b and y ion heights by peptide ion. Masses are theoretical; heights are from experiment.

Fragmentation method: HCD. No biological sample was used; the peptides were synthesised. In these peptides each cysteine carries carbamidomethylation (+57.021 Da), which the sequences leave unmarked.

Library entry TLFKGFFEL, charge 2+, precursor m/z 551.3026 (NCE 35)
[132.102, 999] y1
[215.139, 759] b2
[261.145, 100] y2
[362.207, 70] b3
[408.213, 80] y3
[547.324, 90] b5
[612.303, 30] y5
[694.392, 330] b6
[740.398, 300] y6
[841.461, 290] b7
[887.466, 939] y7
[970.503, 160] b8
[1000.550, 30] y8

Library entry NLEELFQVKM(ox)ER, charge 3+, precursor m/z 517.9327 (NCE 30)
[175.119, 60] y1
[228.134, 200] b2
[304.162, 30] y2
[357.177, 60] b3
[403.713, 50] y6^2
[451.197, 100] y3
[477.247, 420] y7^2
[533.789, 310] y8^2
[579.292, 200] y4
[598.311, 440] y9^2
[599.304, 50] b5
[662.832, 999] y10^2
[678.360, 220] y5
[719.374, 100] y11^2
[806.419, 220] y6
[953.487, 160] y7
[1066.571, 40] y8

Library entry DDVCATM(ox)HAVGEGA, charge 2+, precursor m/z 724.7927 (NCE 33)
[147.076, 949] y2
[231.061, 999] b2
[276.119, 70] y3
[330.130, 559] b3
[333.140, 220] y4
[394.174, 110] y8^2
[432.209, 100] y5
[473.673, 110] b8^2
[490.160, 120] b4
[503.246, 60] y6
[509.192, 50] b9^2
[560.232, 30] y11^2
[561.197, 80] b5
[587.237, 20] b11^2
[640.305, 250] y7
[662.245, 60] b6
[787.340, 420] y8
[809.280, 40] b7
[888.388, 170] y9
[946.339, 190] b8
[959.425, 240] y10
[1017.376, 370] b9
[1116.445, 250] b10
[1119.456, 230] y11
[1173.466, 70] b11
[1302.509, 40] b12

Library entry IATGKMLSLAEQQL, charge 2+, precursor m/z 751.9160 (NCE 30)
[132.102, 180] y1
[185.128, 999] b2
[260.160, 988] y2
[358.212, 56] b7^2
[388.219, 281] y3
[401.728, 135] b8^2
[458.270, 146] b9^2
[471.293, 22] b5
[493.789, 135] b10^2
[517.262, 101] y4
[558.310, 191] b11^2
[588.299, 146] y5
[622.339, 101] b12^2
[686.369, 191] b13^2
[701.383, 56] y6
[802.449, 719] b8
[915.533, 685] b9
[986.570, 517] b10
[1115.613, 460] b11
[1243.672, 281] b12
[1318.703, 101] y12

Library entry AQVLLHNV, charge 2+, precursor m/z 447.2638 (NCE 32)
[118.086, 20] y1
[200.103, 999] b2
[232.129, 130] y2
[298.182, 20] y5^2
[299.171, 140] b3
[369.188, 839] y3
[482.272, 310] y4
[595.356, 280] y5
[694.425, 350] y6

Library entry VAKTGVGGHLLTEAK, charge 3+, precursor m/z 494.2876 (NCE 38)
[147.113, 629] y1
[171.113, 260] b2
[218.150, 999] y2
[299.208, 40] b3
[347.193, 130] y3
[400.255, 100] b4
[404.227, 190] b9^2
[406.237, 170] y7^2
[434.748, 50] y8^2
[448.240, 430] y4
[457.277, 70] b5
[460.769, 70] b10^2
[463.259, 330] y9^2
[512.793, 150] y10^2
[517.311, 20] b11^2
[541.304, 280] y11^2
[561.324, 599] y5
[567.835, 20] b12^2
[591.828, 290] y12^2
[655.875, 80] y13^2
[670.388, 80] b8
[674.408, 390] y6
[691.394, 80] y14^2
[807.447, 80] b9
[811.467, 120] y7
[868.489, 100] y8
[925.510, 390] y9
[1024.579, 50] y10
[1081.600, 130] y11
[1182.648, 100] y12

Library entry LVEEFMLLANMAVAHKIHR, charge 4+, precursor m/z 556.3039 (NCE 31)
[175.119, 170] y1
[213.160, 140] b2
[312.178, 100] y2
[342.202, 40] b3
[345.712, 60] y5^2
[381.230, 80] y6^2
[425.262, 140] y3
[430.764, 100] y7^2
[454.259, 10] y12^3
[466.283, 250] y8^2
[471.245, 70] b4
[531.803, 190] y9^2
[553.357, 130] y4
[588.825, 559] y10^2
[618.313, 150] b5
[624.343, 999] y11^2
[680.885, 579] y12^2
[690.416, 170] y5
[737.427, 280] y13^2
[749.354, 220] b6
[761.453, 280] y6
[802.947, 70] y14^2
[860.521, 160] y7
[862.438, 100] b7
[876.482, 60] y15^2
[931.558, 130] y8
[975.522, 20] b8
[1062.599, 20] y9

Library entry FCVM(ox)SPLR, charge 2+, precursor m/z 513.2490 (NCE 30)
[175.119, 70] y1
[308.106, 490] b2
[310.165, 10] y5^2
[359.699, 40] y6^2
[385.256, 110] y3
[407.175, 70] b3
[439.715, 230] y7^2
[472.288, 310] y4
[554.210, 30] b4
[619.323, 559] y5
[718.392, 999] y6
[878.422, 250] y7

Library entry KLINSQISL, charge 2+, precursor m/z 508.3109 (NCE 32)
[132.102, 879] y1
[219.134, 999] y2
[242.186, 60] b2
[278.676, 30] b5^2
[332.218, 30] y3
[342.706, 60] b6^2
[355.270, 160] b3
[442.764, 70] b8^2
[469.313, 80] b4
[684.404, 679] b6
[797.488, 410] b7
[884.520, 100] b8

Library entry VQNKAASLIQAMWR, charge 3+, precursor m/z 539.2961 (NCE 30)
[175.119, 110] y1
[228.134, 90] b2
[342.177, 20] b3
[346.171, 20] y5^2
[350.193, 20] b7^2
[361.198, 130] y2
[402.713, 40] y6^2
[406.735, 60] b8^2
[470.272, 20] b4
[492.239, 210] y3
[527.306, 20] b10^2
[541.309, 30] b5
[563.276, 649] y4
[612.346, 60] b6
[637.856, 20] y11^2
[691.334, 999] y5
[699.378, 160] b7
[804.419, 210] y6
[812.462, 390] b8
[917.503, 20] y7
[925.547, 50] b9
[1004.535, 30] y8
[1075.572, 20] y9
[1146.609, 30] y10

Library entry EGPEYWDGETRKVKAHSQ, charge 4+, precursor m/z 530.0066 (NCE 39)
[147.076, 899] y1
[187.071, 100] b2
[234.108, 410] y2
[284.124, 170] b3
[352.209, 40] y9^3
[371.167, 370] y3
[395.223, 30] y10^3
[413.167, 30] b4
[414.230, 70] y11^3
[442.204, 200] y4
[452.572, 20] y12^3
[527.809, 350] y9^2
[570.299, 200] y5
[576.230, 40] b5
[592.331, 100] y10^2
[620.841, 829] y11^2
[678.355, 999] y12^2
[771.395, 330] y13^2
[797.463, 50] y7
[852.926, 70] y14^2
[917.448, 30] y15^2